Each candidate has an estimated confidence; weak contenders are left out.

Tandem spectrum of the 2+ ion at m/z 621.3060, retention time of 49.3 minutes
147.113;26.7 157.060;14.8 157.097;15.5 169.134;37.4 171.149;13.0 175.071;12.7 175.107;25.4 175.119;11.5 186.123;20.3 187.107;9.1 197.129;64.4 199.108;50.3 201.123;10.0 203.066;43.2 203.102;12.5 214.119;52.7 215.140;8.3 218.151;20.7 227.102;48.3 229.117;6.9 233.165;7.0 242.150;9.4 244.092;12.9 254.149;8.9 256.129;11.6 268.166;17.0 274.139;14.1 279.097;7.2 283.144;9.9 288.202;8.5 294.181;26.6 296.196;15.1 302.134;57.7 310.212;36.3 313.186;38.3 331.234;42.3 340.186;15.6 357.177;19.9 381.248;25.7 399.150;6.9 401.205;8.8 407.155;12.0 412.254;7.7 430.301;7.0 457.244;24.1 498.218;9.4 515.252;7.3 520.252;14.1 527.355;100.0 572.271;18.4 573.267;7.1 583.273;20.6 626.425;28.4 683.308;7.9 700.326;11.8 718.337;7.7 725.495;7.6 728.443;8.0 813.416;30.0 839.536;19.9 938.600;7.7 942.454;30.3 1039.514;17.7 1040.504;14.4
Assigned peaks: 147.113 is y(1) +K; 294.181 is y(2) +F; 457.244 is y(3) +Y; 572.271 is y(4) +D; 700.326 is y(5) +Q; 813.416 is y(6) +L; 942.454 is y(7) +E; 1039.514 is y(8) +P; 520.252 is y(8) 2+; 203.102 is b(2) +TT; 683.308 is y(5)-NH3; 175.107 is a(2)
Sequence: TTPELQDYFK
Confidence: firm
Other contenders: none
PTMs: none
Theoretical neutral mass: 1240.5976 Da
Precursor error: -0.1 ppm
Explained intensity: 19%
Bonds covered: 8 of 9
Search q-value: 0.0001
Neutral mass: 1240.597 Da
Order not shown by the fragments: none

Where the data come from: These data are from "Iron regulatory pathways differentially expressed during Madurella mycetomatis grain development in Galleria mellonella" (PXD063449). In terms of species, the sample is from Madurella mycetomatis. Mycelia grown 7 days in iron-deplete medium, ground in liquid nitrogen, SDS lysis, FASP tryptic digest; 250 ng peptides on Dionex RSLCnano with Q Exactive, 2 h 13 min gradient, Top15 DDA; Proteome Discoverer search. Sample details: strain: MM55; material: mycelia; treatment: iron limitation; time: 7 days; medium: iron-deplete yeast nitrogen base with glucose and glutamine, pH 6.5; extract: SDS lysate, FASP tryptic digest. The enzyme used for digestion was trypsin. The fragmentation method was HCD, and the measurements were made on Q Exactive.